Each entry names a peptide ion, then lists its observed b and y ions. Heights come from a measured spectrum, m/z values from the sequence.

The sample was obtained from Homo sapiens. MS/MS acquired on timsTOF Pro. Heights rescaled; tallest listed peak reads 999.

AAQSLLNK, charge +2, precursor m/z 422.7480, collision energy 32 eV
    261.156; I=401 = y2
    374.240; I=340 = y3
    471.256; I=291 = b5
    487.324; I=373 = y4
    574.356; I=269 = y5
    702.414; I=999 = y6

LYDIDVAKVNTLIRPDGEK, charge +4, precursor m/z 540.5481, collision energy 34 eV
    392.182; I=364 = b3
    505.266; I=403 = b4
    545.257; I=534 = y5
    621.346; I=999 = y11^2+
    701.358; I=310 = y6
    720.912; I=387 = y13^2+
    827.960; I=503 = y15^2+
    884.502; I=790 = y16^2+
    927.526; I=209 = y8
    1028.573; I=899 = y9
    1142.616; I=240 = y10
    1241.685; I=155 = y11

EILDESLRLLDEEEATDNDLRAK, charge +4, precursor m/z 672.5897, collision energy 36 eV
    374.251; I=581 = y3
    416.220; I=652 = y7^2+
    466.743; I=795 = y8^2+
    487.335; I=601 = y4
    566.783; I=999 = y10^2+
    602.362; I=877 = y5
    716.405; I=805 = y6
    753.339; I=560 = y13^2+
    778.396; I=714 = b13^2+
    809.881; I=703 = y14^2+
    831.432; I=336 = y7
    866.423; I=642 = y15^2+
    932.480; I=92 = y8
    944.474; I=357 = y16^2+
    1003.517; I=418 = y9
    1043.495; I=836 = b18^2+
    1044.532; I=479 = y18^2+
    1069.589; I=560 = b9
    1109.053; I=877 = y19^2+
    1132.559; I=683 = y10

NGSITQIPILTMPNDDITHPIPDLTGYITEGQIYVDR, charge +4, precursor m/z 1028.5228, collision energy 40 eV
    389.214; I=401 = y3
    552.278; I=143 = y4
    597.312; I=482 = y10^2+
    601.294; I=347 = b6
    665.362; I=421 = y5
    707.354; I=802 = y12^2+
    714.378; I=999 = b7
    850.442; I=578 = y7
    924.515; I=231 = b9
    979.484; I=347 = y8
    1080.532; I=150 = y9

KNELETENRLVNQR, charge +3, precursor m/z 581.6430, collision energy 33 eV
    372.188; I=724 = b3
    450.262; I=708 = y7^2+
    514.783; I=976 = y8^2+
    516.289; I=841 = y4
    565.307; I=999 = y9^2+
    686.371; I=897 = y11^2+
    750.892; I=598 = y12^2+
    807.913; I=810 = y13^2+
    844.405; I=425 = b7

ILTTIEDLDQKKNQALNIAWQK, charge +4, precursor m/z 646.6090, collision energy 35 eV
    227.175; I=878 = b2
    461.251; I=460 = y3
    532.288; I=895 = y4
    756.917; I=686 = b13^2+
    759.415; I=365 = y6
    786.424; I=999 = b7
    842.960; I=764 = y14^2+
    872.499; I=808 = y7
    957.016; I=921 = y16^2+
    1014.535; I=374 = b9
    1021.537; I=999 = y17^2+
    1071.595; I=87 = y9
    1078.079; I=817 = y18^2+
    1128.603; I=513 = y19^2+
    1179.127; I=426 = y20^2+
    1235.669; I=78 = y21^2+

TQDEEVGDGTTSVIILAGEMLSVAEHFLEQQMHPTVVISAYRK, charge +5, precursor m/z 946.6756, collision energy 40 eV
    345.140; I=407 = b3
    418.753; I=491 = y7^2+
    474.183; I=162 = b4
    603.226; I=419 = b5
    635.867; I=317 = y11^2+
    701.387; I=455 = y12^2+
    702.294; I=442 = b6
    737.430; I=497 = y6
    765.417; I=281 = y13^2+
    829.446; I=742 = y14^2+
    874.342; I=431 = b8
    935.567; I=514 = y8
    1024.043; I=245 = y17^2+
    1032.412; I=783 = b10
    1092.573; I=520 = y18^2+
    1133.459; I=60 = b11
    1133.668; I=377 = y10
    1192.613; I=999 = y20^2+
    1220.491; I=395 = b12
    1285.663; I=478 = y22^2+
    1319.560; I=126 = b13
    1342.205; I=162 = y23^2+
    1401.767; I=66 = y12
    1432.644; I=233 = b14
    1545.728; I=191 = b15

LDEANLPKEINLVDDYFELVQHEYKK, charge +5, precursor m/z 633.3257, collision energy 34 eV
    429.198; I=599 = b4
    438.271; I=377 = y3
    466.253; I=599 = y7^2+
    505.761; I=873 = b9^2+
    567.314; I=170 = y4
    587.317; I=674 = y9^2+
    619.325; I=999 = b11^2+
    656.325; I=318 = b6
    660.851; I=437 = y10^2+
    704.373; I=644 = y5
    742.383; I=466 = y11^2+
    799.896; I=629 = y12^2+
    832.431; I=363 = y6
    857.410; I=696 = y13^2+
    881.473; I=377 = b8
    931.500; I=400 = y7
    1010.515; I=104 = b9
    1020.507; I=555 = y16^2+
    1044.584; I=303 = y8
    1173.626; I=533 = y9
    1320.695; I=200 = y10

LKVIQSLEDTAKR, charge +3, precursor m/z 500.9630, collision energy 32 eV
    238.153; I=999 = y4^2+
    303.214; I=203 = y2
    341.255; I=544 = b3
    374.251; I=926 = y3
    475.299; I=577 = y4
    580.817; I=536 = y10^2+
    590.326; I=877 = y5
    669.429; I=609 = b6
    694.399; I=585 = y12^2+
    719.368; I=885 = y6
    832.452; I=439 = y7
    919.484; I=666 = y8
    1047.543; I=536 = y9
    1160.627; I=146 = y10

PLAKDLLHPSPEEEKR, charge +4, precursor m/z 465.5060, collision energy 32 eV
    303.214; I=457 = y2
    410.276; I=300 = b4
    432.257; I=471 = y3
    444.769; I=706 = b8^2+
    525.303; I=150 = b5
    554.773; I=799 = y9^2+
    561.299; I=392 = y4
    638.387; I=350 = b6
    690.342; I=920 = y5
    751.471; I=507 = b7
    787.394; I=999 = y6
    789.418; I=585 = y13^2+
    874.427; I=500 = y7
    888.530; I=478 = b8
    971.479; I=243 = y8
    1221.622; I=400 = y10

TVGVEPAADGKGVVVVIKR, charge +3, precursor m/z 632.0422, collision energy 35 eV
    201.123; I=837 = b2
    258.145; I=380 = b3
    303.214; I=725 = y2
    416.298; I=458 = y3
    614.435; I=363 = y5
    620.890; I=469 = y12^2+
    704.935; I=787 = y14^2+
    713.503; I=223 = y6
    769.457; I=999 = y15^2+
    812.572; I=106 = y7
    847.502; I=670 = y17^2+
    869.593; I=463 = y8
    997.688; I=212 = y9
    1054.709; I=251 = y10
    1169.736; I=223 = y11

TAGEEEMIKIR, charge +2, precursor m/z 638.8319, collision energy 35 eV
    416.298; I=999 = y3
    529.382; I=596 = y4
    660.423; I=404 = y5
    748.282; I=626 = b7
    789.465; I=858 = y6
    918.508; I=797 = y7
    1047.550; I=555 = y8
    1104.572; I=666 = y9